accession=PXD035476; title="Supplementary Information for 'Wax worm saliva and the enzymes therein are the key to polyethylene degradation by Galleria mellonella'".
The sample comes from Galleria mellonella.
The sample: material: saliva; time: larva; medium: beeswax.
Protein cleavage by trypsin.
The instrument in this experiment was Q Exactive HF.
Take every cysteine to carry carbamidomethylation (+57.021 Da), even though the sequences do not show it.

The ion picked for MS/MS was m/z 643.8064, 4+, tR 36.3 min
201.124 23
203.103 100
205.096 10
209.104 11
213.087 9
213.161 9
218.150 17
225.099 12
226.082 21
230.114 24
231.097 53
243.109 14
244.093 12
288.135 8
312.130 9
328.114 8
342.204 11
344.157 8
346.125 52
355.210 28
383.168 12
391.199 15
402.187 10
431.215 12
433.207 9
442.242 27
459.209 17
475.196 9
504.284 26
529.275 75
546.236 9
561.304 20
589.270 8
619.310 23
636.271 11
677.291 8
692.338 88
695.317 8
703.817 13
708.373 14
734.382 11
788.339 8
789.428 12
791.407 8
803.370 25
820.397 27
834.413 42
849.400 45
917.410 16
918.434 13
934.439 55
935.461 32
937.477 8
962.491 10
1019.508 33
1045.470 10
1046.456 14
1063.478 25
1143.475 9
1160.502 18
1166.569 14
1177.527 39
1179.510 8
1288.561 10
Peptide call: TEDIKFDIGFTQNENQYSSHAK
Probability: 99%
Mass error: +3.4 ppm
Share of listed intensity explained: 80%
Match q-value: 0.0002
Protein: Apolipophorin isoform X1 (LOC113521068, A0A6J1X726)
Residues: 1375-1396
Order taken from the database: T1-E2, K5-D7, T11-Q12, A21-K22
Peak annotations: 201.124 y2-NH3, 203.103 a2, 205.096 int GF, 209.104 int HA, 213.087 b2-H2O, 218.150 y2, 225.099 int SH, 226.082 int NE-H2O, 230.114 int TQ, 231.097 b2, 243.109 int QN, 244.093 int NE, 312.130 int SSH, 328.114 b3-H2O, 344.157 int TQN, 346.125 b3, 355.210 y3, 383.168 int SSHA, 391.199 int KFD, 402.187 y7-NH3(2+), 431.215 a4, 433.207 int FDIG, 442.242 y4, 459.209 b4, 475.196 int YSSH, 504.284 int DIKF, 529.275 y5, 589.270 y10(2+), 692.338 y6, 703.817 y12(2+), 803.370 y7-NH3, 820.397 y7, 849.400 b7, 917.410 y8-NH3, 934.439 y8, 962.491 b8, 1019.508 b9, 1045.470 y9-H2O, 1046.456 y9-NH3, 1063.478 y9, 1160.502 y10-NH3, 1166.569 b10, 1177.527 y10, 1288.561 y11-NH3